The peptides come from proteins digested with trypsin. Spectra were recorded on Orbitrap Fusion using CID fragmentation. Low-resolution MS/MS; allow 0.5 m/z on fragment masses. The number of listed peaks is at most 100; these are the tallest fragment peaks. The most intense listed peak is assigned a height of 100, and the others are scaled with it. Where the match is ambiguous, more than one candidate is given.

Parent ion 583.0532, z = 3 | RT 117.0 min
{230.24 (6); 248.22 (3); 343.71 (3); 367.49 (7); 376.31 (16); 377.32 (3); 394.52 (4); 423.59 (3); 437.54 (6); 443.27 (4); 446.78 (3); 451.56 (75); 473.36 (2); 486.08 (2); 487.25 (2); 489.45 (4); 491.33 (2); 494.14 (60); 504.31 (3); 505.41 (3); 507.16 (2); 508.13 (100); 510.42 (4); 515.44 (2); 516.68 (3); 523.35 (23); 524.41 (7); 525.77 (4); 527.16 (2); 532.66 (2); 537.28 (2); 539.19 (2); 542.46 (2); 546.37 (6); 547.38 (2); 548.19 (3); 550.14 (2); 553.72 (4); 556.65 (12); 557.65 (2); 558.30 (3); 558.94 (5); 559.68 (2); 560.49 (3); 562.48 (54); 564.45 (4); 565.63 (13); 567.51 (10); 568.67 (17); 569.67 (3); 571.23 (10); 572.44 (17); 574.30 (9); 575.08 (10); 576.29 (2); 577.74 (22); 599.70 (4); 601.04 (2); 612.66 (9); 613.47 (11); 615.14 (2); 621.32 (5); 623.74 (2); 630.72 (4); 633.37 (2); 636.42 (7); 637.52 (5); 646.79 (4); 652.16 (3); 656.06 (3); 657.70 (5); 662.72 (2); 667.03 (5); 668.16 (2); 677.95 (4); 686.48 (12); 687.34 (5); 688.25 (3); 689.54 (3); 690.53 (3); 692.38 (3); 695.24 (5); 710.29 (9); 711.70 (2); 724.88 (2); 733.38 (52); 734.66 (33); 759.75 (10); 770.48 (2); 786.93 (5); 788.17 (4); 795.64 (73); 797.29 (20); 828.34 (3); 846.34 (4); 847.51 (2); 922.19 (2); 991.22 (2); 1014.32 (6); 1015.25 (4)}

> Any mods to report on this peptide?
Yes, report a TMT 6/10/11-plex tag on the N-terminus, a TMT 6/10/11-plex tag on K2 and a TMT 6/10/11-plex tag on K9.

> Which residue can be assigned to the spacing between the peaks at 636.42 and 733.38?
Gap: 96.96 | Match: proline (P) | Residue mass: 97.05

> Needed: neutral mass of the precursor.
1746.138 Da, which is the difference m/z − 1.00728 multiplied by 3.

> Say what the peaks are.
376.31 = y_1, 377.32 = y_1 iso1, 451.56 = b_4++, 508.13 = b_5++, 523.35 = y_2, 524.41 = y_2 iso1, 556.65 = b_6++, 612.66 = b_7++, 636.42 = y_3, 686.48 = b_2 or b_8++, 710.29 = y_8++, 733.38 = y_4

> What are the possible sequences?
[+229.1629]-VK[+229.1629]TNLPIFK[+229.1629] (prob. 99%)